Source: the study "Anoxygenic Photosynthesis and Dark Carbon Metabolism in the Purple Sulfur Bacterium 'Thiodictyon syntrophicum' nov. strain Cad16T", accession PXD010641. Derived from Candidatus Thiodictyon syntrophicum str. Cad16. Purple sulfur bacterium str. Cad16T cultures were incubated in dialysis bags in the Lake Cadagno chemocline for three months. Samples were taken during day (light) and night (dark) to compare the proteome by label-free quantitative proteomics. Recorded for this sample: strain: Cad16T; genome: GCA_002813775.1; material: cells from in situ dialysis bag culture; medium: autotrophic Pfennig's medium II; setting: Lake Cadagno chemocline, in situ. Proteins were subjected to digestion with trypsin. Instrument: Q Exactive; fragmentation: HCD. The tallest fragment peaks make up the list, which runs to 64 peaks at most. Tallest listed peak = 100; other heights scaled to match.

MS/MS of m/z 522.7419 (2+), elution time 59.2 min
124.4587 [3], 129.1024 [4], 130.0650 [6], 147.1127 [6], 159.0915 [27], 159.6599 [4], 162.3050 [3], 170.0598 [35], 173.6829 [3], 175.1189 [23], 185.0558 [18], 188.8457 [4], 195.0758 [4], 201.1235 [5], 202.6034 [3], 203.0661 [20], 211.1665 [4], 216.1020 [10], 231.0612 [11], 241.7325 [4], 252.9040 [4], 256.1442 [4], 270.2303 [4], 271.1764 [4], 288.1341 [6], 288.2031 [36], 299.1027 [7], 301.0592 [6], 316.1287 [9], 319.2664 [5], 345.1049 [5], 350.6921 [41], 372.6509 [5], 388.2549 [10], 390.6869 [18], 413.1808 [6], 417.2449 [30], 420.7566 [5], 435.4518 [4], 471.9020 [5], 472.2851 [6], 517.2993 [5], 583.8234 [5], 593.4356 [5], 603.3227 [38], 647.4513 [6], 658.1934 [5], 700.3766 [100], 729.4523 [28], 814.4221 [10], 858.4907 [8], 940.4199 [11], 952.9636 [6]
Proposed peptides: {"DDNPWELR": "99%"}
Formula: C45H65N13O16; Calculated mass: 1043.4672 Da; Matched intensity: 55%; Protein's organism: Candidatus Thiodictyon; Neutral mass: 1043.469 Da; Order taken from the database: none
Assigned peaks:
175.12: y_1
288.20: y_2
417.24: y_3
603.32: y_4
700.38: y_5
350.69: y_5^2+
814.42: y_6
231.06: b_2
345.10: b_3
271.18: y_2-17
203.07: a_2
413.18: int PWE
159.09: imm W
Probable second peptide in the scan: WEVIEAGLK/2 at m/z 522.79, with y_1 147.11, b_2 316.13, y_4 388.25, y_5 517.30, y_7 729.45, y_8 858.49